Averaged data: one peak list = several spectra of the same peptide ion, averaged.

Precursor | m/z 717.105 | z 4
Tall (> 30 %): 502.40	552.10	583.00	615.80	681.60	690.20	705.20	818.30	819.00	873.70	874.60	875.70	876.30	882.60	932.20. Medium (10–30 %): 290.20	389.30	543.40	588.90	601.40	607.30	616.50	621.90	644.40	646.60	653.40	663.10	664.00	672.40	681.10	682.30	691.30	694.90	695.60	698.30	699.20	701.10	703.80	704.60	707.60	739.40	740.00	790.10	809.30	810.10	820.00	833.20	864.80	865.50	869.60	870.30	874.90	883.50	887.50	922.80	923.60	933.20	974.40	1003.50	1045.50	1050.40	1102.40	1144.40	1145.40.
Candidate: KLPFNQFQVQGTGDYEQC(+57.02)HQSILK - high
Modified residues: carbamidomethylation on C18 | Chemical formula: C127H193N35O39S | Calculated monoisotopic mass: 2864.3916 Da | Explained intensity: 34% | Cleavages seen: 6 of 23 | Species: Rattus norvegicus | Order not shown by the fragments: K1-Q8, G13-D14, Y15-K24
Annotated peaks:
| m/z | ion |
|---|---|
| 502.40 | b8(2+) |
| 552.10 | b9(2+) |
| 588.90 | y15(3+) |
| 615.80 | b10(2+) |
| 621.90 | y16(3+) |
| 653.40 | y10(2+) |
| 694.90 | b12(2+) |
| 739.40 | y12(2+) |
| 790.10 | y13(2+) |
| 818.30 | y14(2+) |
| 875.70 | y22(3+) or b7 |
| 882.60 | y15(2+) |
| 932.20 | y16(2+) |
| 1003.50 | b8 |

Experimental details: Source species: Rattus norvegicus. Fragmentation = CID. Fragment m/z values are accurate only to about 0.5.